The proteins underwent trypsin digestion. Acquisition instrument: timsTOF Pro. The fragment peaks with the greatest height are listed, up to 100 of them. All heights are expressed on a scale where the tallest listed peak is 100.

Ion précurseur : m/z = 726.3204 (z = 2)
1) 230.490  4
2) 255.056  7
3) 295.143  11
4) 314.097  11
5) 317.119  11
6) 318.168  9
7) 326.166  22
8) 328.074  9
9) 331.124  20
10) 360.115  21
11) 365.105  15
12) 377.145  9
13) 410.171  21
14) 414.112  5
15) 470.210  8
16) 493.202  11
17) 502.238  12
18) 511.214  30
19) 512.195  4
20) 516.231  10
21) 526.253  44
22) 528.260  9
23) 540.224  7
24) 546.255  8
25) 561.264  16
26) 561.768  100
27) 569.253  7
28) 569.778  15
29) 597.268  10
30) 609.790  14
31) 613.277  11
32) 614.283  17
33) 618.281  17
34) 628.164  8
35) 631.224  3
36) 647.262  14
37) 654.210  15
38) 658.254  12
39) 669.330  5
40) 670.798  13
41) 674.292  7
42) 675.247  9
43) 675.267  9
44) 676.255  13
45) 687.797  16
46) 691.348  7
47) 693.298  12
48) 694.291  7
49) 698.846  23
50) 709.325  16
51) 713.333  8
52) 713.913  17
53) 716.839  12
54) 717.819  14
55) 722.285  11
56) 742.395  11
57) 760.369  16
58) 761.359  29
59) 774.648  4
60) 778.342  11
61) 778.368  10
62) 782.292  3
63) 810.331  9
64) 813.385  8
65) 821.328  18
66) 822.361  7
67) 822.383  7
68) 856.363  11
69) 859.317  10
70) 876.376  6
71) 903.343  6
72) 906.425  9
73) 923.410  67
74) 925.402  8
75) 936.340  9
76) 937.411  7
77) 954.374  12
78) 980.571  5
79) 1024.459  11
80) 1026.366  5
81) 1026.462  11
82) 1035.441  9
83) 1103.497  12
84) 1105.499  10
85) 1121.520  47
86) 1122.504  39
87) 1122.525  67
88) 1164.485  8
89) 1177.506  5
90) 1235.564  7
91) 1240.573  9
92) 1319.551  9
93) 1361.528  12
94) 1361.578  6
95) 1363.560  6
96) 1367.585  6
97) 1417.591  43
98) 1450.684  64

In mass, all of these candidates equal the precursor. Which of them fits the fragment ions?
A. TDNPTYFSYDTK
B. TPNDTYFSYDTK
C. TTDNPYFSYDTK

It's A: TDNPTYFSYDTK. Matched b and y ions: 9 for A, 4 for B and 3 for C.

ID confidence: confident, 99%
Labelled peaks: 526.253: y(4), 613.277: y(5), 923.410: y(7), 1024.459: y(8), 1121.520: y(9), 561.264: y(9)++, 1235.564: y(10), 618.281: y(10)++, 331.124: b(3), 1103.497: y(9)-H2O, 314.097: b(3)-NH3, 410.171: b(4)-H2O, 511.214: b(5)-H2O, 512.195: b(5)-NH3, 675.267: b(6)-NH3, 717.819: p-NH3++